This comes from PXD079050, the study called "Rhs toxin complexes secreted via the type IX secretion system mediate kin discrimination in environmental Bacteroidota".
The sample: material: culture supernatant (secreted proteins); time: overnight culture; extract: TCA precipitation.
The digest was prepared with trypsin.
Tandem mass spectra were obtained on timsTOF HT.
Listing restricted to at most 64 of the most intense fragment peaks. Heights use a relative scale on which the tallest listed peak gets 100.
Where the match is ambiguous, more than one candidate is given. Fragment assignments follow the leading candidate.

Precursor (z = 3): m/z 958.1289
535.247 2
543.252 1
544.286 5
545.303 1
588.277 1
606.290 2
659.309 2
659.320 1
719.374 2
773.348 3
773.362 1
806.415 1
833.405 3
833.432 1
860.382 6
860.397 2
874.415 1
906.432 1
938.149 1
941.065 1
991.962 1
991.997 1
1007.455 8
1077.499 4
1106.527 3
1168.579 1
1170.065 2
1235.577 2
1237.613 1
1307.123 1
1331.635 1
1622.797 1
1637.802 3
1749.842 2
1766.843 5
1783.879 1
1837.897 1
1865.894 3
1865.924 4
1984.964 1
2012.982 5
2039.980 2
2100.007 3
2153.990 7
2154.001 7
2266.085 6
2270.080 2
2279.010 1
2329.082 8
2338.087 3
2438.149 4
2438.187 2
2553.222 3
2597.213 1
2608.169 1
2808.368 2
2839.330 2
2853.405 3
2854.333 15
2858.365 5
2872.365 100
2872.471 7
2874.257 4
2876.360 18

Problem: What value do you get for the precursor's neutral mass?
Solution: 2871.365 Da; that is (m/z − 1.00728) times 3.

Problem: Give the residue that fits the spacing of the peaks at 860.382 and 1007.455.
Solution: Subtraction gives 147.073, which matches the residue mass of phenylalanine (F) (147.068).

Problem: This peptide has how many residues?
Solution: 26 amino acid residues.

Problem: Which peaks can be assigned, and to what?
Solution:
b5 535.247
y5 544.286
b6-H2O 588.277
b6 606.290
y6 659.309
b7 719.374
y7 773.348
b8 833.405
y8 860.382
y17(2+) 991.962
y9 1007.455
y19(2+) 1077.499
y10 1106.527
y11 1235.577
y12-NH3 1331.635
b15 1637.802
b16-NH3 1749.842
b16 1766.843
b17 1865.924
b18 2012.982
y18 2039.980
b19 2100.007
y19 2153.990
b21 2329.082
y21 2338.087
y23 2553.222
p 2872.365

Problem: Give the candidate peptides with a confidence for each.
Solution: VGYNTAINGPFN[+0.9840]KM[+15.9949]IEVFSNDPANSR - 85%; VGYNTAIN[+0.9840]GPFNKM[+15.9949]IEVFSNDPANSR - 5%
Localization is not certain.

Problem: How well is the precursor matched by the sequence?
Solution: The calculated value is m/z 958.1239, and the resulting error is +5.3 ppm.

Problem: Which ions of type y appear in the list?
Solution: y5, y6, y7, y8, y9, y10, y11, y17, y18, y19, y21 and y23.